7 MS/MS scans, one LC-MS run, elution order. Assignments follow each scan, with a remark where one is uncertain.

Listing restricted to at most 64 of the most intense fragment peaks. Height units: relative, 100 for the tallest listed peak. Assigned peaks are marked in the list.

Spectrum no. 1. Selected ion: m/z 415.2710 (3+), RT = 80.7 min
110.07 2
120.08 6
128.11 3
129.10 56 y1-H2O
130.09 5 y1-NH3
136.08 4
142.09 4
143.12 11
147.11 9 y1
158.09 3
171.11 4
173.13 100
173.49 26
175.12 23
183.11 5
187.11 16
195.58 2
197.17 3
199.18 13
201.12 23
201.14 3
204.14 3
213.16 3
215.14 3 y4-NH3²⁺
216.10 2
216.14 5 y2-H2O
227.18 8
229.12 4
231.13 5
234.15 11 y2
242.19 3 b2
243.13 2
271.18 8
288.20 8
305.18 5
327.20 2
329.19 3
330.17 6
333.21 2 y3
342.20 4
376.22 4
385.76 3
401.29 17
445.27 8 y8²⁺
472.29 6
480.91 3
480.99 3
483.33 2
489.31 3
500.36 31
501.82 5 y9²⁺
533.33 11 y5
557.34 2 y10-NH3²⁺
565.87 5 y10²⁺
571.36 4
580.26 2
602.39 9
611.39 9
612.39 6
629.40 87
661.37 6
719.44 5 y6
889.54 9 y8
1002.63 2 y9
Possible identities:
1. IKLGLK[+58.0055]SLVSK [speculative]
2. IKLGIK[+58.0055]SLVSK [speculative]
Mass alone cannot separate the I and L versions.

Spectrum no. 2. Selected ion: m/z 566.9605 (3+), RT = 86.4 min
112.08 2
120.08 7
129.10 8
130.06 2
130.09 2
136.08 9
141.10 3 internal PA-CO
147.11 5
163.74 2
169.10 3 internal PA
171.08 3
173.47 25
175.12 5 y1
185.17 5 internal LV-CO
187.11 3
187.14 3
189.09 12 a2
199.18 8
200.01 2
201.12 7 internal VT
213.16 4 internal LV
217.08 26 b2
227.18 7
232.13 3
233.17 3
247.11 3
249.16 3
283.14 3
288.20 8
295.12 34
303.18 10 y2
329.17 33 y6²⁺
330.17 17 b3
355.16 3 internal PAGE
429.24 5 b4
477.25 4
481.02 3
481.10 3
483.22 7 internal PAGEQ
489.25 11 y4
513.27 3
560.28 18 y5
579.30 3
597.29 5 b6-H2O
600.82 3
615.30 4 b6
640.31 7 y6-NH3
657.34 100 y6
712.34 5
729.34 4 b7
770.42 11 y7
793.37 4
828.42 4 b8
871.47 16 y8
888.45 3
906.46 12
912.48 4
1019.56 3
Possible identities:
1. SELVAN[+0.9840]NVTLPAGEQR [good]
2. SELVANN[+0.9840]VTLPAGEQR [speculative]
Too few site-determining ions to place the modification firmly.
Elemental formula: C71H119N21O27; Monoisotopic mass: 1697.8584 Da; Source protein: Lamina-associated polypeptide 2, isoform alpha (TMPO, P42166)

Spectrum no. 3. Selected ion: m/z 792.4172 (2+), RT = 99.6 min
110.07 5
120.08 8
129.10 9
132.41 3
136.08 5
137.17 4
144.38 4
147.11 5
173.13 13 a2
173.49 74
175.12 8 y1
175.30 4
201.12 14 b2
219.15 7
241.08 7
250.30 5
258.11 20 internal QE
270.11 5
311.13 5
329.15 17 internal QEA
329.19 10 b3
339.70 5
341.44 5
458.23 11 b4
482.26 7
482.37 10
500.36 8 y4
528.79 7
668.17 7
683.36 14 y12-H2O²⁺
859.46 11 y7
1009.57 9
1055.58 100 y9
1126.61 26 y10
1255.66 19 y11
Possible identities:
1. SIQEAPVS[+27.9949]EDLVIR [good]
Elemental formula: C68H114N18O25; Monoisotopic mass: 1582.8203 Da; Source protein: Torsin-1A-interacting protein 1 (TOR1AIP1, Q5JTV8)

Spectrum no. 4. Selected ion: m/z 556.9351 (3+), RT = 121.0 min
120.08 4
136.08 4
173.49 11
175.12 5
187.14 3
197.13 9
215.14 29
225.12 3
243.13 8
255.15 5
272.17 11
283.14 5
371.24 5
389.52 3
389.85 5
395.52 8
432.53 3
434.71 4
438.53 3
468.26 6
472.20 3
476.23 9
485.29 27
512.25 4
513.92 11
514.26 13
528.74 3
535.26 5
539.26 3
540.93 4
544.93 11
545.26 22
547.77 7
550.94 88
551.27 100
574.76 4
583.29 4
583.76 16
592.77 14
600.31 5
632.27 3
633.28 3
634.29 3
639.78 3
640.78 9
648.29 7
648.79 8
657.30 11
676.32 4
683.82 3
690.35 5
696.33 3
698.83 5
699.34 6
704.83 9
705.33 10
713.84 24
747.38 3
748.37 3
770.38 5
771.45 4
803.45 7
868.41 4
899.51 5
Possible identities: no confident match

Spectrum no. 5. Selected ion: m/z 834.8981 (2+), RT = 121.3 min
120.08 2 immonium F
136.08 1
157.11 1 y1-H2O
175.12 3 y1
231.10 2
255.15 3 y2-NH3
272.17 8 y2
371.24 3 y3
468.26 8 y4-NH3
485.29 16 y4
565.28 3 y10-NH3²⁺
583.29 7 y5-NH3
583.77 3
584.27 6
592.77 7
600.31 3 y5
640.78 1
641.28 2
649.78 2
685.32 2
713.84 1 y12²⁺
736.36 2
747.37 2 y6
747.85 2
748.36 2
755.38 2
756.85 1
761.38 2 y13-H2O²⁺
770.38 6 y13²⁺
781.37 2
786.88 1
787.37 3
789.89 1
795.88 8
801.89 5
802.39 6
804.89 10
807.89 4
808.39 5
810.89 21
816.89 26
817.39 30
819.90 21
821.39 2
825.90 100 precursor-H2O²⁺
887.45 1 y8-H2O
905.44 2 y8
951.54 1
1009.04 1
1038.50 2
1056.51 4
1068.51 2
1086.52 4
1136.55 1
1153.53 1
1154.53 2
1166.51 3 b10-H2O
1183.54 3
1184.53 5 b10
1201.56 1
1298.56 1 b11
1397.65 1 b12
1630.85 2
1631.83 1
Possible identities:
1. ELLEQISAFDNVPR plus a calcium ion in place of two protons (+37.947 Da), site not determined [good]
Source protein: Cell growth-regulating nucleolar protein (LYAR, Q9NX58)

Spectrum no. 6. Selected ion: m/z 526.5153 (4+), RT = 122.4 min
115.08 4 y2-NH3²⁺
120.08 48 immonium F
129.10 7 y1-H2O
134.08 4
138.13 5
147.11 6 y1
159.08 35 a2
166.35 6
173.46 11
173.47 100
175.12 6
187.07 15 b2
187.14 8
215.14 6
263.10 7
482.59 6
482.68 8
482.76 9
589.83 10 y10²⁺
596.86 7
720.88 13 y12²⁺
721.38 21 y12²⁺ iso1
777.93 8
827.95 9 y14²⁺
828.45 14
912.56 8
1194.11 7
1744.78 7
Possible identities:
1. DAFDTLFDHAPDK[+58.0055]LNVVK [speculative]

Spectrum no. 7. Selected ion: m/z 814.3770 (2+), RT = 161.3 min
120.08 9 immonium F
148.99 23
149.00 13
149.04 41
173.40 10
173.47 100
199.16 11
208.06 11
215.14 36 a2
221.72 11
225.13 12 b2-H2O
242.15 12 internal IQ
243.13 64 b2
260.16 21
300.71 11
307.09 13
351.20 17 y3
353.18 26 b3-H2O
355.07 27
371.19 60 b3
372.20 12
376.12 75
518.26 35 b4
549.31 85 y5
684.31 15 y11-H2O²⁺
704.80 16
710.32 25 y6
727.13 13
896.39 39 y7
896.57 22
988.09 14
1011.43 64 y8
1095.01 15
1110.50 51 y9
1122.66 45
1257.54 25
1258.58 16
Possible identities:
1. [+27.9949]-TIQFVDWC[+58.0055]PTGFK [good]
Elemental formula: C76H106N16O22S; Monoisotopic mass: 1626.7388 Da

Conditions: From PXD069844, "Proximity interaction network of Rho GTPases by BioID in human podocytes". Taxon: Homo sapiens. BioID proximity labelling in immortalized human podocytes with BirA-tagged RhoA, Rac1 and Cdc42 baits. Baits cover wild-type, nucleotide-free and constitutively active forms to map interactors of each nucleotide state. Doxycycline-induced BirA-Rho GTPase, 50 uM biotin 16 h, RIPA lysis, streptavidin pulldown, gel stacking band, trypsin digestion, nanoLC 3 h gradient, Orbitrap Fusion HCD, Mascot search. The sample: material: immortalized podocytes, streptavidin pulldown; treatment: BioID bait Rac1; genotype: nucleotide-free mutant. Digestion of the proteins employed trypsin. Which instrument? Orbitrap Fusion.